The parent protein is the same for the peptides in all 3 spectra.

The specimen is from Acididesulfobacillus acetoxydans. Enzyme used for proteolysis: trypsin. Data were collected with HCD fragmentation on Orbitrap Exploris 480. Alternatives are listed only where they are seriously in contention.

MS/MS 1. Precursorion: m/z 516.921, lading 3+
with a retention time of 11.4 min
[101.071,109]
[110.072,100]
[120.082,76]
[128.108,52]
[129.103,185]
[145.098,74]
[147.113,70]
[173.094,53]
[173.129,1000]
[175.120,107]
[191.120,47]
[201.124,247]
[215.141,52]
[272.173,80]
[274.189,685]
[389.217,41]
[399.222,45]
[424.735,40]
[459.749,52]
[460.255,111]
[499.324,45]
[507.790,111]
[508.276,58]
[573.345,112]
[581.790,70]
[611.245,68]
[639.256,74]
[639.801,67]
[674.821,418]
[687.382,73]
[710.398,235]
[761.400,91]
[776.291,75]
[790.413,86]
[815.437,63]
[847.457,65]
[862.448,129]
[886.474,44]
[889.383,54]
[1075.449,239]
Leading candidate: TVADEDAHHLADVR
Confidence in the match: 0.99
Close rivals: n/a
Annotated peaks: imm H at 110.072; a2 at 173.129; y1 at 175.120; b2 at 201.124; y2 at 274.189; y3 at 389.217; y8^2 at 459.749; y4 at 460.255; y5 at 573.345; y10^2 at 581.790; y12^2 at 674.821; y6 at 710.398; y7 at 847.457

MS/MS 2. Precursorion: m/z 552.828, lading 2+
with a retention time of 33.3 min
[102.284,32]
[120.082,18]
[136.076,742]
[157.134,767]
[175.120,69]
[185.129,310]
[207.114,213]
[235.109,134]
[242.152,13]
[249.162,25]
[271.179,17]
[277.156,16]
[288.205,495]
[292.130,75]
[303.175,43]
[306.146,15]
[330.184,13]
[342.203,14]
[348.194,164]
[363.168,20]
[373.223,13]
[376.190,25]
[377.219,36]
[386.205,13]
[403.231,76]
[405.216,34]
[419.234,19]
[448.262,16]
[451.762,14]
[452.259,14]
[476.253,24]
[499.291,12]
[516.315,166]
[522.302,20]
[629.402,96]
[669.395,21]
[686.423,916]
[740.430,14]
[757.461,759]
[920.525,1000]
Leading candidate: AIYAGLLDLR
Confidence in the match: 0.99
Close rivals: n/a
Annotated peaks: imm Y at 136.076; a2 at 157.134; y1 at 175.120; b2 at 185.129; int(YA-28) at 207.114; int(YA) at 235.109; int(AGL) at 242.152; int(IY-28) at 249.162; y2-17 at 271.179; int(IY) at 277.156; y2 at 288.205; int(YAG) at 292.130; b3-18 at 330.184; int(LLD) at 342.203; b3 at 348.194; y3-17 at 386.205; y3 at 403.231; int(IYAG) at 405.216; b4 at 419.234; y8-18^2 at 451.762; y8-18^2 13C at 452.259; b5 at 476.253; y4-17 at 499.291; y4 at 516.315; y5 at 629.402; y6-17 at 669.395; y6 at 686.423; y7-17 at 740.430; y7 at 757.461; y8 at 920.525

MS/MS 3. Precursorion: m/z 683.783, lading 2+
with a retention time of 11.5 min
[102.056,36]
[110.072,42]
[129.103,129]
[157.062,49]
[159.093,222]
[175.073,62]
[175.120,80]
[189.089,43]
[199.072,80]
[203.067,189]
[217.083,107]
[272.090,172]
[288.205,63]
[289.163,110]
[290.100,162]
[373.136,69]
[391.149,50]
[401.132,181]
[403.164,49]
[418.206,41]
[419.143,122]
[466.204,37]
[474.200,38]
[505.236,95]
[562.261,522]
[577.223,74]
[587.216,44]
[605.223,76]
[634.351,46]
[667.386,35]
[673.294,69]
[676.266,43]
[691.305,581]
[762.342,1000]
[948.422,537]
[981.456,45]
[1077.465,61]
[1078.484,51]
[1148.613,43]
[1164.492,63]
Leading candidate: SDSEWAEGSEGGR
Confidence in the match: 0.99
Close rivals: n/a
Annotated peaks: imm E at 102.056; imm W at 159.093; a2 at 175.073; y1 at 175.120; int(SE-28) at 189.089; int(SE-18) at 199.072; b2 at 203.067; int(SE) at 217.083; b3-18 at 272.090; y3 at 289.163; b3 at 290.100; a4 at 391.149; b4-18 at 401.132; int(SEW) at 403.164; y4 at 418.206; b4 at 419.143; y9-17^2 at 466.204; int(SEWA) at 474.200; y5 at 505.236; y6 at 562.261; b5-18 at 587.216; b5 at 605.223; y7-18 at 673.294; b6 at 676.266; y7 at 691.305; y8 at 762.342; y9 at 948.422; y10 at 1077.465; y11 at 1164.492

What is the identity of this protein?
glycerol-3-phosphate dehydrogenase (DEACI_1301, A0A8S0W2E3).

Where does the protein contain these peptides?
SDSEWAEGSEGGR (315-327), TVADEDAHHLADVR (456-469), AIYAGLLDLR (534-543).

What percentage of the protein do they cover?
7% of the sequence (37 out of 549 residues).